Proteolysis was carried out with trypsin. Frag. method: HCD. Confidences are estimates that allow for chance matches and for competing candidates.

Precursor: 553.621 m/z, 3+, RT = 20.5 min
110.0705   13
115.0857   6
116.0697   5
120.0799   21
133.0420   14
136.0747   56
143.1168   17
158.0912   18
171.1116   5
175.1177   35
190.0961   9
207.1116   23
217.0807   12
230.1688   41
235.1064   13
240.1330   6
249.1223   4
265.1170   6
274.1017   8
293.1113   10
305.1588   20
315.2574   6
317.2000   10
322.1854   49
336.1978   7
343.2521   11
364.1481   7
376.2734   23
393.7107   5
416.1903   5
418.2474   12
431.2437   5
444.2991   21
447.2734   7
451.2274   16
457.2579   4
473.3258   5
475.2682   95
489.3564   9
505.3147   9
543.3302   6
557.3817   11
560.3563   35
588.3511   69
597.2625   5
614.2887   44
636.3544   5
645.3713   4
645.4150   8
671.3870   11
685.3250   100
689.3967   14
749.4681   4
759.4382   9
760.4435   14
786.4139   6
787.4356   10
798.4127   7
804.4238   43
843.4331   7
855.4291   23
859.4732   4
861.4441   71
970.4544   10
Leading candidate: [TMT6plex]-STGLTDGIAYEFR
Confidence: 0.99
Chemical formula: C71[13C]4H116N17[15N]O24
Explained intensity: 79%
Backbone bonds with an ion: 12 of 12
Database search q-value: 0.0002
Observed mass: 1657.841 Da
Stretches of unproven order: none
Fragment assignments: 120.0799 is immonium F, 136.0747 is immonium Y, 143.1168 is GL-28 internal, 158.0912 is y1-17, 171.1116 is GL internal, 175.1177 is y1, 207.1116 is AY-28 internal, 217.0807 is TD internal, 230.1688 is tag ion, 235.1064 is AY internal, 265.1170 is YE-28 internal, 274.1017 is TDG internal, 293.1113 is YE internal, 305.1588 is y2-17, 317.2000 is b1, 322.1854 is y2, 364.1481 is AYE internal, 418.2474 is b2, 447.2734 is a3, 451.2274 is y3, 457.2579 is b3-18, 475.2682 is b3, 560.3563 is a4, 588.3511 is b4, 597.2625 is y4-17, 614.2887 is y4, 671.3870 is b5-18, 685.3250 is y5, 689.3967 is b5, 786.4139 is b6-18, 798.4127 is y6, 804.4238 is b6, 843.4331 is b7-18, 855.4291 is y7, 861.4441 is b7, 970.4544 is y8